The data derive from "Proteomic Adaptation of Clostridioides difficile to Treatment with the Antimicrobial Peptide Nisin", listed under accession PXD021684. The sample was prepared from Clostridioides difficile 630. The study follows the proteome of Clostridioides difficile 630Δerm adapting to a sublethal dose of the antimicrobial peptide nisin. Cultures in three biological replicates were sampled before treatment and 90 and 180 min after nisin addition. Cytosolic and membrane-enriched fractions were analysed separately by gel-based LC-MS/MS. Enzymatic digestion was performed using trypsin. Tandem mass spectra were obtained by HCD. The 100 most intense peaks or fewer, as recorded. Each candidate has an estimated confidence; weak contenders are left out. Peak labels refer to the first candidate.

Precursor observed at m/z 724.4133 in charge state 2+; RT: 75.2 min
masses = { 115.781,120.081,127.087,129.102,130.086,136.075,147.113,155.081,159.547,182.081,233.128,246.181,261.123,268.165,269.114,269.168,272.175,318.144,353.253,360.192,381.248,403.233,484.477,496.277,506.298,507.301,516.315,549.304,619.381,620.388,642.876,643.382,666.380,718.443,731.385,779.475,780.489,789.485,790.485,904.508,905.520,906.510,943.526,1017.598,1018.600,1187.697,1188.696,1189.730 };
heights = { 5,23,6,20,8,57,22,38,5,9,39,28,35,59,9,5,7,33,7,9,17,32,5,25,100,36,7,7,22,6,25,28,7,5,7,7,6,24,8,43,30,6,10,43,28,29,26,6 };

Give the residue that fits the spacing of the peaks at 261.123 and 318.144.
Here the gap is 57.021, a match for glycine (G) with its residue mass of 57.021.

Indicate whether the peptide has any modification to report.
No, there is none to report.

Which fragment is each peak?
147.11 y1 +K, 246.18 y2 +V, 506.30 y4 +PY, 619.38 y5 +L, 718.44 y6 +V, 789.49 y7 +A, 904.51 y8 +D, 1017.60 y9 +L, 1187.70 y11 +GL, 642.88 y12^2 +P, 261.12 b2 +YP, 318.14 b3 +G, 129.10 y1-H2O, 130.09 y1-NH3, 233.13 a2, 127.09 internal PG-CO, 155.08 internal PG, 268.17 internal PGL, 360.19 internal PYV, 381.25 internal PGLL, 496.28 internal PGLLD, 136.08 Imm-Y, 269.17 internal PGL 13C, 507.30 y4 13C, 620.39 y5 13C, 643.38 y12^2 13C, 790.49 y7 13C, 1018.60 y9 13C, 1188.70 y11 13C

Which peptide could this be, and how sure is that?
YPGLLDAVLPYVK (almost certain)